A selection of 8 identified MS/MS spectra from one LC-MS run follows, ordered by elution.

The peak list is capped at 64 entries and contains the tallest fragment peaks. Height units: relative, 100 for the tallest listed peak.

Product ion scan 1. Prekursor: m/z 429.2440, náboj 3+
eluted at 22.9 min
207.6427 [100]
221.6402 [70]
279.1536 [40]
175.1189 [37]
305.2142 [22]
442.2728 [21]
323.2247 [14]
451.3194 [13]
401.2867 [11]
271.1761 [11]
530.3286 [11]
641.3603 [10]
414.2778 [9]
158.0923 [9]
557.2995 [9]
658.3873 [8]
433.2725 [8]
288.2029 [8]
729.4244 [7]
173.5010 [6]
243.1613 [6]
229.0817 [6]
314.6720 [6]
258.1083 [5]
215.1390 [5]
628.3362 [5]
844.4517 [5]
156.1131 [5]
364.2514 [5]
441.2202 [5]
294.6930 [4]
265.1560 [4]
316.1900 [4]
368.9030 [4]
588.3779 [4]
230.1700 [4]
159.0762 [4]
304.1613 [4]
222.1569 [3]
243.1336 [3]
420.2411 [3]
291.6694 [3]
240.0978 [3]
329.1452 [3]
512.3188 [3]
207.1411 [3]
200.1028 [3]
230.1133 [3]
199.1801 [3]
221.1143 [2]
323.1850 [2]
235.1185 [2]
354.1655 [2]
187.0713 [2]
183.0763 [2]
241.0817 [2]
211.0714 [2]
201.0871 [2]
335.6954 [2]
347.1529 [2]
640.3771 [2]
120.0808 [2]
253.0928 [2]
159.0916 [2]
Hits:
1. [+304.2071]-HDAQEILR (99%)
Source protein: Small G protein signaling modulator 2 (Sgsm2, A0A0U1RS33); Position in protein: 1027-1034; Species: Rattus norvegicus; Residues whose order the peaks leave open: none
What each peak is:
207.6427 [100] [n/a]
221.6402 [70] [b1^2]
279.1536 [40] [b2^2]
175.1189 [37] [y1]
305.2142 [22] [tag ion]
442.2728 [21] [b1]
323.2247 [14] [n/a]
451.3194 [13] [n/a]
401.2867 [11] [y3]
271.1761 [11] [y2-NH3]
530.3286 [11] [y4]
641.3603 [10] [y5-NH3]
414.2778 [9] [a1]
158.0923 [9] [y1-NH3]
557.2995 [9] [b2]
658.3873 [8] [y5]
433.2725 [8] [n/a]
288.2029 [8] [y2]
729.4244 [7] [y6]
173.5010 [6] [n/a]
243.1613 [6] [n/a]
229.0817 [6] [n/a]
314.6720 [6] [b3^2]
258.1083 [5] [int QE]
215.1390 [5] [int EI-CO]
628.3362 [5] [b3]
844.4517 [5] [y7]
156.1131 [5] [n/a]
364.2514 [5] [n/a]
441.2202 [5] [n/a]
294.6930 [4] [n/a]
265.1560 [4] [n/a]
316.1900 [4] [n/a]
368.9030 [4] [n/a]
588.3779 [4] [n/a]
230.1700 [4] [n/a]
159.0762 [4] [int DA-CO]
304.1613 [4] [n/a]
222.1569 [3] [n/a]
243.1336 [3] [int EI]
420.2411 [3] [n/a]
291.6694 [3] [n/a]
240.0978 [3] [int QE-H2O]
329.1452 [3] [int AQE]
512.3188 [3] [y4-H2O]
207.1411 [3] [n/a]
200.1028 [3] [int AQ]
230.1133 [3] [int QE-CO]
199.1801 [3] [n/a]
221.1143 [2] [n/a]
323.1850 [2] [n/a]
235.1185 [2] [n/a]
354.1655 [2] [n/a]
187.0713 [2] [int DA]
183.0763 [2] [n/a]
241.0817 [2] [n/a]
211.0714 [2] [n/a]
201.0871 [2] [n/a]
335.6954 [2] [n/a]
347.1529 [2] [n/a]
640.3771 [2] [y5-H2O]
120.0808 [2] [n/a]
253.0928 [2] [n/a]
159.0916 [2] [n/a]

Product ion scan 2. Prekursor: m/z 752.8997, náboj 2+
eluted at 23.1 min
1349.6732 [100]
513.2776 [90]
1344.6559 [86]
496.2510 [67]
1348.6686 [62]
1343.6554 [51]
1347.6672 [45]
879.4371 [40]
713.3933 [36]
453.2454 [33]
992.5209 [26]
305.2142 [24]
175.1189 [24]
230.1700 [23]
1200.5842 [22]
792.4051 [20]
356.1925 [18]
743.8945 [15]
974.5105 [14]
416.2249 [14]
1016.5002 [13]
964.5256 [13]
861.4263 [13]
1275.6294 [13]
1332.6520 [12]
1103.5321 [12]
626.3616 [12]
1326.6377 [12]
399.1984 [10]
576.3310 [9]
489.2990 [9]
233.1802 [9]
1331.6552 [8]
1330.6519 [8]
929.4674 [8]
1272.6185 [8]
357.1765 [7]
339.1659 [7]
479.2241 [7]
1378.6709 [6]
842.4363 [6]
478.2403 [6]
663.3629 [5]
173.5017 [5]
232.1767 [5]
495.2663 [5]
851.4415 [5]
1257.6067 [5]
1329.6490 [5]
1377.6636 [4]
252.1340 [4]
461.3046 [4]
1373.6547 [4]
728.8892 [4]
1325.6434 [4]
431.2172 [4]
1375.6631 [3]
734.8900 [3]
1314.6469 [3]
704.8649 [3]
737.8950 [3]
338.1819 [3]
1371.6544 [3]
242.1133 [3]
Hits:
1. [+304.2071]-PSSSESLPPGSR (90%)
Residues whose order the peaks leave open: P9-S11
What each peak is:
1349.6732 [100] [n/a]
513.2776 [90] [y5]
1344.6559 [86] [n/a]
496.2510 [67] [y5-NH3]
1348.6686 [62] [n/a]
1343.6554 [51] [n/a]
1347.6672 [45] [n/a]
879.4371 [40] [b6]
713.3933 [36] [y7]
453.2454 [33] [n/a]
992.5209 [26] [b7]
305.2142 [24] [tag ion]
175.1189 [24] [y1]
230.1700 [23] [n/a]
1200.5842 [22] [n/a]
792.4051 [20] [b5]
356.1925 [18] [n/a]
743.8945 [15] [precursor-H2O^2]
974.5105 [14] [b7-H2O]
416.2249 [14] [y4]
1016.5002 [13] [y10]
964.5256 [13] [a7]
861.4263 [13] [b6-H2O]
1275.6294 [13] [n/a]
1332.6520 [12] [n/a]
1103.5321 [12] [y11]
626.3616 [12] [y6]
1326.6377 [12] [n/a]
399.1984 [10] [y4-NH3]
576.3310 [9] [b3]
489.2990 [9] [b2]
233.1802 [9] [n/a]
1331.6552 [8] [n/a]
1330.6519 [8] [n/a]
929.4674 [8] [y9]
1272.6185 [8] [n/a]
357.1765 [7] [n/a]
339.1659 [7] [int PPGS]
479.2241 [7] [n/a]
1378.6709 [6] [n/a]
842.4363 [6] [y8]
478.2403 [6] [n/a]
663.3629 [5] [b4]
173.5017 [5] [n/a]
232.1767 [5] [n/a]
495.2663 [5] [y5-H2O]
851.4415 [5] [a6]
1257.6067 [5] [n/a]
1329.6490 [5] [n/a]
1377.6636 [4] [n/a]
252.1340 [4] [int PPG]
461.3046 [4] [a2]
1373.6547 [4] [n/a]
728.8892 [4] [n/a]
1325.6434 [4] [n/a]
431.2172 [4] [n/a]
1375.6631 [3] [n/a]
734.8900 [3] [n/a]
1314.6469 [3] [n/a]
704.8649 [3] [n/a]
737.8950 [3] [n/a]
338.1819 [3] [n/a]
1371.6544 [3] [n/a]
242.1133 [3] [int PGS]

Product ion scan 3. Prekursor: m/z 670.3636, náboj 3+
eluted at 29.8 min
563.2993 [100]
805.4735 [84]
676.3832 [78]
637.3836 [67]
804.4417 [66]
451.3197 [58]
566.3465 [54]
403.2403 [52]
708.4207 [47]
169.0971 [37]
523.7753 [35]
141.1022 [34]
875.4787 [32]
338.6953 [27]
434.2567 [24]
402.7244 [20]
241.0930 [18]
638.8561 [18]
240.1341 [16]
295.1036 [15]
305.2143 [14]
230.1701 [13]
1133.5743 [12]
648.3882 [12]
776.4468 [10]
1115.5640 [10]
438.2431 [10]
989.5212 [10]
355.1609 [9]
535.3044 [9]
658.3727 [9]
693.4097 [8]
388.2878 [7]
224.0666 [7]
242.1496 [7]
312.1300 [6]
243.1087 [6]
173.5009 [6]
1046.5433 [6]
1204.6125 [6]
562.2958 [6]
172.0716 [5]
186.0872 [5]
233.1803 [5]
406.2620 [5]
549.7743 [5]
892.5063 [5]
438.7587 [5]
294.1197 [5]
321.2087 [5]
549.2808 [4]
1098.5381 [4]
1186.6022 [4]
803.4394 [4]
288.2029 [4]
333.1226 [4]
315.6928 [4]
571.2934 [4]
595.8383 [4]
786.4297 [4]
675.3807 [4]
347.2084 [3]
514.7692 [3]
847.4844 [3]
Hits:
1. [+304.2071]-EELQANGSAPAADK[+304.2071] (99%)
Source protein: Myristoylated alanine-rich C-kinase substrate (Marcks, P30009); Position in protein: 56-69; Species: Rattus norvegicus; Residues whose order the peaks leave open: none
What each peak is:
563.2993 [100] [b2]
805.4735 [84] [y5]
676.3832 [78] [b3]
637.3836 [67] [y3]
804.4417 [66] [b4]
451.3197 [58] [y1]
566.3465 [54] [y2]
403.2403 [52] [y5^2]
708.4207 [47] [y4]
169.0971 [37] [int AP]
523.7753 [35] [n/a]
141.1022 [34] [int AP-CO]
875.4787 [32] [b5]
338.6953 [27] [n/a]
434.2567 [24] [b1]
402.7244 [20] [n/a]
241.0930 [18] [n/a]
638.8561 [18] [n/a]
240.1341 [16] [int APA]
295.1036 [15] [n/a]
305.2143 [14] [tag ion]
230.1701 [13] [n/a]
1133.5743 [12] [b8]
648.3882 [12] [a3]
776.4468 [10] [a4]
1115.5640 [10] [b8-H2O]
438.2431 [10] [n/a]
989.5212 [10] [b6]
355.1609 [9] [int PAAD]
535.3044 [9] [a2]
658.3727 [9] [b3-H2O]
693.4097 [8] [n/a]
388.2878 [7] [n/a]
224.0666 [7] [n/a]
242.1496 [7] [int LQ]
312.1300 [6] [n/a]
243.1087 [6] [int ANG]
173.5009 [6] [n/a]
1046.5433 [6] [b7]
1204.6125 [6] [b9]
562.2958 [6] [n/a]
172.0716 [5] [int NG]
186.0872 [5] [int AN]
233.1803 [5] [n/a]
406.2620 [5] [a1]
549.7743 [5] [n/a]
892.5063 [5] [n/a]
438.7587 [5] [y6^2]
294.1197 [5] [n/a]
321.2087 [5] [n/a]
549.2808 [4] [n/a]
1098.5381 [4] [n/a]
1186.6022 [4] [b9-H2O]
803.4394 [4] [n/a]
288.2029 [4] [n/a]
333.1226 [4] [n/a]
315.6928 [4] [n/a]
571.2934 [4] [n/a]
595.8383 [4] [n/a]
786.4297 [4] [b4-H2O]
675.3807 [4] [n/a]
347.2084 [3] [n/a]
514.7692 [3] [n/a]
847.4844 [3] [a5]

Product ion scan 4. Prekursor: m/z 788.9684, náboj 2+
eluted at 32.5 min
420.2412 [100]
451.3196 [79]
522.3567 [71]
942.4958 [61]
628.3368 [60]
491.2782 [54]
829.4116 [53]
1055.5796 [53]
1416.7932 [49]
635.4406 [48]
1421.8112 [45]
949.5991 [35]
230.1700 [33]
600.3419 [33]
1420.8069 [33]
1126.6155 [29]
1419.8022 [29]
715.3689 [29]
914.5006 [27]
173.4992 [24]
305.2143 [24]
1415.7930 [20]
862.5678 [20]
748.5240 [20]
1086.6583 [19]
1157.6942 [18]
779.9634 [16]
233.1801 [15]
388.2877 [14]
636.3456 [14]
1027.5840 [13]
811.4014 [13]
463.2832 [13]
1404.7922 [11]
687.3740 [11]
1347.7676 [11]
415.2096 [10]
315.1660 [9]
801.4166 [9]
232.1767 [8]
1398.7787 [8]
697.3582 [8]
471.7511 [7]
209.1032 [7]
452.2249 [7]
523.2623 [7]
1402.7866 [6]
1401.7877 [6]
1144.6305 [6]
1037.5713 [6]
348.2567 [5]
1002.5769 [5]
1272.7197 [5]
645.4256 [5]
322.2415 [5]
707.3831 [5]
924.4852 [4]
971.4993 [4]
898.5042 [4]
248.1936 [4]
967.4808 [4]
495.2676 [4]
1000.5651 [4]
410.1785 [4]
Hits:
1. [+304.2071]-DAHSNLLAK[+304.2071] (99%)
Source protein: Glioblastoma amplified sequence (Nipsnap2, Q5RK08); Position in protein: 54-62; Species: Rattus norvegicus; Residues whose order the peaks leave open: none
What each peak is:
420.2412 [100] [b1]
451.3196 [79] [y1]
522.3567 [71] [y2]
942.4958 [61] [b6]
628.3368 [60] [b3]
491.2782 [54] [b2]
829.4116 [53] [b5]
1055.5796 [53] [b7]
1416.7932 [49] [n/a]
635.4406 [48] [y3]
1421.8112 [45] [n/a]
949.5991 [35] [y6]
230.1700 [33] [n/a]
600.3419 [33] [a3]
1420.8069 [33] [n/a]
1126.6155 [29] [b8]
1419.8022 [29] [n/a]
715.3689 [29] [b4]
914.5006 [27] [a6]
173.4992 [24] [n/a]
305.2143 [24] [tag ion]
1415.7930 [20] [n/a]
862.5678 [20] [y5]
748.5240 [20] [y4]
1086.6583 [19] [y7]
1157.6942 [18] [y8]
779.9634 [16] [precursor-H2O^2]
233.1801 [15] [n/a]
388.2877 [14] [n/a]
636.3456 [14] [n/a]
1027.5840 [13] [a7]
811.4014 [13] [b5-H2O]
463.2832 [13] [a2]
1404.7922 [11] [n/a]
687.3740 [11] [a4]
1347.7676 [11] [n/a]
415.2096 [10] [b5^2]
315.1660 [9] [int SNL]
801.4166 [9] [a5]
232.1767 [8] [n/a]
1398.7787 [8] [n/a]
697.3582 [8] [b4-H2O]
471.7511 [7] [b6^2]
209.1032 [7] [int AH]
452.2249 [7] [int HSNL]
523.2623 [7] [n/a]
1402.7866 [6] [n/a]
1401.7877 [6] [n/a]
1144.6305 [6] [n/a]
1037.5713 [6] [b7-H2O]
348.2567 [5] [n/a]
1002.5769 [5] [n/a]
1272.7197 [5] [n/a]
645.4256 [5] [n/a]
322.2415 [5] [n/a]
707.3831 [5] [n/a]
924.4852 [4] [b6-H2O]
971.4993 [4] [n/a]
898.5042 [4] [n/a]
248.1936 [4] [n/a]
967.4808 [4] [n/a]
495.2676 [4] [n/a]
1000.5651 [4] [n/a]
410.1785 [4] [int AHSN]

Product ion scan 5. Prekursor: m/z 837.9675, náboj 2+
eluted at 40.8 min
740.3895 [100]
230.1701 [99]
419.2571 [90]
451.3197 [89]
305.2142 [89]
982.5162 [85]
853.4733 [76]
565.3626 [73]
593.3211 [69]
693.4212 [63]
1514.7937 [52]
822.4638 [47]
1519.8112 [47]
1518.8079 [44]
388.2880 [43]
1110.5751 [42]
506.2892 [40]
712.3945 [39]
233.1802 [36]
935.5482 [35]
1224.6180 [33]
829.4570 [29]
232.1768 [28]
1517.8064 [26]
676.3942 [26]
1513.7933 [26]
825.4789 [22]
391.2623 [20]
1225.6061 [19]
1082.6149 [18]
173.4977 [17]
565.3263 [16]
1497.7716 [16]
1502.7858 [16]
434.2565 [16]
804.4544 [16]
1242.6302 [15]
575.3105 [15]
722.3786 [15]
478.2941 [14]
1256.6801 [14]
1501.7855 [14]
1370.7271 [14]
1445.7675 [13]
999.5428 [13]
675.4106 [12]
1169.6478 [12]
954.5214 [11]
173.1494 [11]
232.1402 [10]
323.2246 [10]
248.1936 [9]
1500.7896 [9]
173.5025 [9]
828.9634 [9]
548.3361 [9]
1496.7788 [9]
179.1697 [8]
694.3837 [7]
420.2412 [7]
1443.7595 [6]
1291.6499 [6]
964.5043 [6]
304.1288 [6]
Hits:
1. [+304.2071]-NSSFLEQNK[+304.2071] (99%)
Source protein: Microtubule-associated protein (Map4, A0A8I5ZRQ1); Position in protein: 72-80; Species: Rattus norvegicus; Residues whose order the peaks leave open: none
What each peak is:
740.3895 [100] [b4]
230.1701 [99] [n/a]
419.2571 [90] [b1]
451.3197 [89] [y1]
305.2142 [89] [tag ion]
982.5162 [85] [b6]
853.4733 [76] [b5]
565.3626 [73] [y2]
593.3211 [69] [b3]
693.4212 [63] [y3]
1514.7937 [52] [n/a]
822.4638 [47] [y4]
1519.8112 [47] [n/a]
1518.8079 [44] [n/a]
388.2880 [43] [n/a]
1110.5751 [42] [b7]
506.2892 [40] [b2]
712.3945 [39] [a4]
233.1802 [36] [n/a]
935.5482 [35] [y5]
1224.6180 [33] [b8]
829.4570 [29] [precursor-NH3^2]
232.1768 [28] [n/a]
1517.8064 [26] [n/a]
676.3942 [26] [y3-NH3]
1513.7933 [26] [n/a]
825.4789 [22] [a5]
391.2623 [20] [a1]
1225.6061 [19] [n/a]
1082.6149 [18] [y6]
173.4977 [17] [n/a]
565.3263 [16] [a3]
1497.7716 [16] [n/a]
1502.7858 [16] [n/a]
434.2565 [16] [n/a]
804.4544 [16] [y4-H2O]
1242.6302 [15] [n/a]
575.3105 [15] [b3-H2O]
722.3786 [15] [b4-H2O]
478.2941 [14] [a2]
1256.6801 [14] [y8]
1501.7855 [14] [n/a]
1370.7271 [14] [n/a]
1445.7675 [13] [n/a]
999.5428 [13] [n/a]
675.4106 [12] [y3-H2O]
1169.6478 [12] [y7]
954.5214 [11] [a6]
173.1494 [11] [n/a]
232.1402 [10] [n/a]
323.2246 [10] [n/a]
248.1936 [9] [n/a]
1500.7896 [9] [n/a]
173.5025 [9] [n/a]
828.9634 [9] [precursor-H2O^2]
548.3361 [9] [y2-NH3]
1496.7788 [9] [n/a]
179.1697 [8] [n/a]
694.3837 [7] [n/a]
420.2412 [7] [n/a]
1443.7595 [6] [n/a]
1291.6499 [6] [n/a]
964.5043 [6] [b6-H2O]
304.1288 [6] [n/a]

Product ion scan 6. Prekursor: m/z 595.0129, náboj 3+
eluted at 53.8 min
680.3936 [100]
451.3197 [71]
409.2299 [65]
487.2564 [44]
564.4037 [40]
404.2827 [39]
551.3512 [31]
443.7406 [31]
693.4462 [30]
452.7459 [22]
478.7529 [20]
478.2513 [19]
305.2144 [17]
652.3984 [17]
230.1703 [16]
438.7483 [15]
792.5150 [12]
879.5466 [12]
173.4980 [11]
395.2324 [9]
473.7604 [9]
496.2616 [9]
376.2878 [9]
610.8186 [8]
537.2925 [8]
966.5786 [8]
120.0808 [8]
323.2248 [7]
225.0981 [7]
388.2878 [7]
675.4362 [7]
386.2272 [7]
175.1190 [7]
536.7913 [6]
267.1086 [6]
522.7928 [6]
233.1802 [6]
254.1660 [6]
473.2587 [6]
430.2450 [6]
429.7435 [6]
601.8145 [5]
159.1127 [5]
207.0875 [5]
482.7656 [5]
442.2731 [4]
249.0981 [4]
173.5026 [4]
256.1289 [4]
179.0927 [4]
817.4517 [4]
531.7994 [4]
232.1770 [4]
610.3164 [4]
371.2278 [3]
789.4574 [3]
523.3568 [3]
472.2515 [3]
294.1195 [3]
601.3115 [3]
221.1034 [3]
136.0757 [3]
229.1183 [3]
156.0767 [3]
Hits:
1. [+304.2071]-VFEHSSVELK[+304.2071] (99%)
Source protein: S-formylglutathione hydrolase (Esd, B0BNE5); Position in protein: 18-27; Species: Rattus norvegicus; Residues whose order the peaks leave open: none
What each peak is:
680.3936 [100] [b3]
451.3197 [71] [y1]
409.2299 [65] [b4^2]
487.2564 [44] [b6-H2O^2]
564.4037 [40] [y2]
404.2827 [39] [b1]
551.3512 [31] [b2]
443.7406 [31] [b5-H2O^2]
693.4462 [30] [y3]
452.7459 [22] [b5^2]
478.7529 [20] [n/a]
478.2513 [19] [n/a]
305.2144 [17] [tag ion]
652.3984 [17] [a3]
230.1703 [16] [n/a]
438.7483 [15] [n/a]
792.5150 [12] [y4]
879.5466 [12] [y5]
173.4980 [11] [n/a]
395.2324 [9] [n/a]
473.7604 [9] [n/a]
496.2616 [9] [b6^2]
376.2878 [9] [a1]
610.8186 [8] [n/a]
537.2925 [8] [b7-H2O^2 isotope]
966.5786 [8] [y6]
120.0808 [8] [F immonium]
323.2248 [7] [n/a]
225.0981 [7] [int HS]
388.2878 [7] [n/a]
675.4362 [7] [y3-H2O]
386.2272 [7] [n/a]
175.1190 [7] [n/a]
536.7913 [6] [b7-H2O^2]
267.1086 [6] [int EH]
522.7928 [6] [n/a]
233.1802 [6] [n/a]
254.1660 [6] [n/a]
473.2587 [6] [n/a]
430.2450 [6] [n/a]
429.7435 [6] [n/a]
601.8145 [5] [n/a]
159.1127 [5] [n/a]
207.0875 [5] [int HS-H2O]
482.7656 [5] [n/a]
442.2731 [4] [n/a]
249.0981 [4] [int EH-H2O]
173.5026 [4] [n/a]
256.1289 [4] [n/a]
179.0927 [4] [n/a]
817.4517 [4] [b4]
531.7994 [4] [n/a]
232.1770 [4] [n/a]
610.3164 [4] [b8^2]
371.2278 [3] [n/a]
789.4574 [3] [a4]
523.3568 [3] [a2]
472.2515 [3] [n/a]
294.1195 [3] [n/a]
601.3115 [3] [b8-H2O^2]
221.1034 [3] [n/a]
136.0757 [3] [n/a]
229.1183 [3] [int VE]
156.0767 [3] [n/a]

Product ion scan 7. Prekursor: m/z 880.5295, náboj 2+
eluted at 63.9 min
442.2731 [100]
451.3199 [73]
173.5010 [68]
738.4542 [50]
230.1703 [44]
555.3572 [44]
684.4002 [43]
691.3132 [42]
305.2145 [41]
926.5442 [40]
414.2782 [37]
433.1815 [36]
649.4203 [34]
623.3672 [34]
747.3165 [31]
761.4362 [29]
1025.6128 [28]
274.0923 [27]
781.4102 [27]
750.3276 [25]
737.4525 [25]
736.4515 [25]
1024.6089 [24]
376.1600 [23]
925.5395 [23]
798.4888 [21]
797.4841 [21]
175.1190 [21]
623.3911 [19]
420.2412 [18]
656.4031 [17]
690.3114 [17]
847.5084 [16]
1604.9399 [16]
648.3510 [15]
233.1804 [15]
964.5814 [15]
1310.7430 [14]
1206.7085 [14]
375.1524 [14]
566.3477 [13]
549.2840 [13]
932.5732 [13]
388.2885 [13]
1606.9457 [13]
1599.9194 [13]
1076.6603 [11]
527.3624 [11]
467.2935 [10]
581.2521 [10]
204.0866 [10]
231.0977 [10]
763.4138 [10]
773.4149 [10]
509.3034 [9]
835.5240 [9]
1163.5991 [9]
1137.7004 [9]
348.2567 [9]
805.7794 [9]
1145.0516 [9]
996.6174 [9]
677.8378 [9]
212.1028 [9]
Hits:
1. [+304.2071]-HIEIQVLGDK[+304.2071] (99%)
Source protein: Propionyl-CoA carboxylase alpha chain, mitochondrial (Pcca, P14882); Position in protein: 278-287; Species: Rattus norvegicus; Residues whose order the peaks leave open: none
What each peak is:
442.2731 [100] [b1]
451.3199 [73] [y1]
173.5010 [68] [n/a]
738.4542 [50] [n/a]
230.1703 [44] [n/a]
555.3572 [44] [b2]
684.4002 [43] [b3]
691.3132 [42] [n/a]
305.2145 [41] [tag ion]
926.5442 [40] [n/a]
414.2782 [37] [a1]
433.1815 [36] [n/a]
649.4203 [34] [n/a]
623.3672 [34] [y3]
747.3165 [31] [n/a]
761.4362 [29] [n/a]
1025.6128 [28] [b6 isotope]
274.0923 [27] [n/a]
781.4102 [27] [n/a]
750.3276 [25] [n/a]
737.4525 [25] [n/a]
736.4515 [25] [y4]
1024.6089 [24] [b6]
376.1600 [23] [n/a]
925.5395 [23] [b5]
798.4888 [21] [b4 isotope]
797.4841 [21] [b4]
175.1190 [21] [n/a]
623.3911 [19] [n/a]
420.2412 [18] [n/a]
656.4031 [17] [a3]
690.3114 [17] [n/a]
847.5084 [16] [n/a]
1604.9399 [16] [n/a]
648.3510 [15] [n/a]
233.1804 [15] [n/a]
964.5814 [15] [n/a]
1310.7430 [14] [n/a]
1206.7085 [14] [n/a]
375.1524 [14] [n/a]
566.3477 [13] [y2]
549.2840 [13] [n/a]
932.5732 [13] [n/a]
388.2885 [13] [n/a]
1606.9457 [13] [n/a]
1599.9194 [13] [n/a]
1076.6603 [11] [y7]
527.3624 [11] [a2]
467.2935 [10] [n/a]
581.2521 [10] [n/a]
204.0866 [10] [n/a]
231.0977 [10] [n/a]
763.4138 [10] [n/a]
773.4149 [10] [n/a]
509.3034 [9] [n/a]
835.5240 [9] [y5]
1163.5991 [9] [n/a]
1137.7004 [9] [b7]
348.2567 [9] [n/a]
805.7794 [9] [n/a]
1145.0516 [9] [n/a]
996.6174 [9] [a6]
677.8378 [9] [n/a]
212.1028 [9] [n/a]

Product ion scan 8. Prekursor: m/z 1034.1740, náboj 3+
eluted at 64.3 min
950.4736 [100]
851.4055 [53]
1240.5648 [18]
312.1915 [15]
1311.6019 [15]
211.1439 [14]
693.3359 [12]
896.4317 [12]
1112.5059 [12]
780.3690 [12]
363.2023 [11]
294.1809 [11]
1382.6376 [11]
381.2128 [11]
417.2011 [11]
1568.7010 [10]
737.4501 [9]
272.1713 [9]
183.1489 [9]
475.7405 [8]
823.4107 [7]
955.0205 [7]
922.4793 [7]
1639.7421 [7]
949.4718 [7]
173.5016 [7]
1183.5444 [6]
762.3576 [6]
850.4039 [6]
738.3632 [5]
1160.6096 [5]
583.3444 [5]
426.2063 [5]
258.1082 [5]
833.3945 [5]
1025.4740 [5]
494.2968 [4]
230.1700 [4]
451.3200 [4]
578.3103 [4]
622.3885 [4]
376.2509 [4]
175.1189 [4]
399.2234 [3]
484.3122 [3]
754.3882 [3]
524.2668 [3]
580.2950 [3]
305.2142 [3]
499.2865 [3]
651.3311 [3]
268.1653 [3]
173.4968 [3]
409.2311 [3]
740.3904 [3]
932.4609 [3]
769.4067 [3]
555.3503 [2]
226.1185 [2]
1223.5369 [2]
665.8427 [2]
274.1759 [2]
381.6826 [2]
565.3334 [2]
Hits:
1. [+304.2071]-ASDDSAVPLTSLAGEAAGASEGTSAGNHPR (99%)
Source protein: Sodium-dependent phosphate transporter 2 (Slc20a2, Q63488); Position in protein: 279-308; Species: Rattus norvegicus; Residues whose order the peaks leave open: S2-D3, P8-L9, T10-L12, G14-E15, G22-T23, G26-N27
What each peak is:
950.4736 [100] [b7]
851.4055 [53] [b6]
1240.5648 [18] [y13]
312.1915 [15] [int PLT]
1311.6019 [15] [y14]
211.1439 [14] [int PL]
693.3359 [12] [b4]
896.4317 [12] [y9]
1112.5059 [12] [y11]
780.3690 [12] [b5]
363.2023 [11] [n/a]
294.1809 [11] [int PLT-H2O]
1382.6376 [11] [y15]
381.2128 [11] [n/a]
417.2011 [11] [n/a]
1568.7010 [10] [y17]
737.4501 [9] [n/a]
272.1713 [9] [y2]
183.1489 [9] [int PL-CO]
475.7405 [8] [n/a]
823.4107 [7] [a6]
955.0205 [7] [n/a]
922.4793 [7] [a7]
1639.7421 [7] [y18]
949.4718 [7] [n/a]
173.5016 [7] [n/a]
1183.5444 [6] [y12]
762.3576 [6] [b5-H2O]
850.4039 [6] [n/a]
738.3632 [5] [y7]
1160.6096 [5] [b9]
583.3444 [5] [int PLTSLA]
426.2063 [5] [n/a]
258.1082 [5] [int AGE]
833.3945 [5] [b6-H2O]
1025.4740 [5] [y10]
494.2968 [4] [n/a]
230.1700 [4] [n/a]
451.3200 [4] [n/a]
578.3103 [4] [b3]
622.3885 [4] [n/a]
376.2509 [4] [b1]
175.1189 [4] [y1]
399.2234 [3] [int PLTS]
484.3122 [3] [n/a]
754.3882 [3] [n/a]
524.2668 [3] [n/a]
580.2950 [3] [y5]
305.2142 [3] [tag ion]
499.2865 [3] [n/a]
651.3311 [3] [y6]
268.1653 [3] [int AVP]
173.4968 [3] [n/a]
409.2311 [3] [y3]
740.3904 [3] [n/a]
932.4609 [3] [b7-H2O]
769.4067 [3] [n/a]
555.3503 [2] [n/a]
226.1185 [2] [n/a]
1223.5369 [2] [y13-NH3]
665.8427 [2] [n/a]
274.1759 [2] [n/a]
381.6826 [2] [n/a]
565.3334 [2] [n/a]

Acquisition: The origin of the sample is Rattus norvegicus. Experimental condition: material: whole brain. Enzymatic digestion was performed using trypsin. Fragmentation: HCD; instrument: Orbitrap Fusion.